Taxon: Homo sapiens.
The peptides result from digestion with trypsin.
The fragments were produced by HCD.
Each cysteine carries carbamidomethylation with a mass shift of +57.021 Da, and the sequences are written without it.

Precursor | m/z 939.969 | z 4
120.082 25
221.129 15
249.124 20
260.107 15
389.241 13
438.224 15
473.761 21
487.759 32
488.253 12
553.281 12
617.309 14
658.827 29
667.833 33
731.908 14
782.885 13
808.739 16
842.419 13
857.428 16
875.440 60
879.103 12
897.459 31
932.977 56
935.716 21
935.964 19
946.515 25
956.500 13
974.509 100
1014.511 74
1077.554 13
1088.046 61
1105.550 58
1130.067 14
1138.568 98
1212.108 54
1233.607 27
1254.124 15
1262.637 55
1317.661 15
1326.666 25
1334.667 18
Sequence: EFLRAGSNVMQTFTFYASEDKLENRGNYVLEK
Confidence in the match: highly likely
Lower-ranked matches: none close
Modifications: none; Formula: C167H254N44O53S; Share of listed intensity explained: 90%; From protein: Betaine--homocysteine S-methyltransferase 1 (BHMT, Q93088); Location: 62-93; Organism: Homo sapiens; Observed mass: 3755.847 Da; Order not fixed by the main ion series: E1-N8, S18-D20, K21-V29, L30-K32
Peak identities: 389.241 is y3+ | 731.908 is y12++ | 897.459 is y15++ | 932.977 is y16++ | 1014.511 is y17++ | 1088.046 is y18++ | 1138.568 is y19++ | 1212.108 is y20++ | 1262.637 is y21++ | 1326.666 is y22++ | 875.440 is b8+ | 438.224 is b8++ | 974.509 is b9+ | 487.759 is b9++ | 1105.550 is b10+ | 553.281 is b10++ | 1233.607 is b11+ | 617.309 is b11++ | 1334.667 is b12+ | 667.833 is b12++ | 1254.124 is y21-NH3++ | 857.428 is b8-H2O+ | 956.500 is b9-H2O+ | 658.827 is b12-H2O++ | 782.885 is b14-H2O++ | 249.124 is a2+ | 946.515 is a9+ | 1077.554 is a10+ | 935.716 is prec-NH3++++ | 260.107 is int. MQ | 120.082 is immonium F | 935.964 is prec-NH3++++ isotope